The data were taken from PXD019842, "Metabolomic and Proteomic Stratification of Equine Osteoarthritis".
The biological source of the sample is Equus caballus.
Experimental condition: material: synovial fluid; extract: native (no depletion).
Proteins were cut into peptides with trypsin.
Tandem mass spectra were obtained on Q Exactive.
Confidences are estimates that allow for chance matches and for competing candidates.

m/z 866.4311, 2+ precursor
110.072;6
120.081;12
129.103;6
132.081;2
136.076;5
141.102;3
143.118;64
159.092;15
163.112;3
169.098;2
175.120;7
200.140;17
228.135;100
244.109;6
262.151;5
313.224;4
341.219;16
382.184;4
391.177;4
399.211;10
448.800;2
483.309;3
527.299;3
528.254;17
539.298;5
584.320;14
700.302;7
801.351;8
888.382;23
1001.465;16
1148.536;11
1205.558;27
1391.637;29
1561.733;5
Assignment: (+57.02)-LGIWGFLSTGDEHSR 90%
Formula: C77H114N22O24
Bonds covered: 13 of 14
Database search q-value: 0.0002
Protein: Carboxylic ester hydrolase (LOC100050685, A0A9L0SFT5)
Taxon: Equus caballus
Residues the ladder does not order: G10-D11
Annotated peaks:
110.072;6 imm. H
120.081;12 imm. F
129.103;6 unknown
132.081;2 unknown
136.076;5 unknown
141.102;3 unknown
143.118;64 a1
159.092;15 imm. W
163.112;3 unknown
169.098;2 unknown
175.120;7 y1
200.140;17 a2
228.135;100 b2
244.109;6 int. WG
262.151;5 y2
313.224;4 a3
341.219;16 b3
382.184;4 y3-NH3
391.177;4 int. WGF
399.211;10 y3
448.800;2 unknown
483.309;3 unknown
527.299;3 b4
528.254;17 y4
539.298;5 unknown
584.320;14 b5
700.302;7 y6
801.351;8 y7
888.382;23 y8
1001.465;16 y9
1148.536;11 y10
1205.558;27 y11
1391.637;29 y12
1561.733;5 y14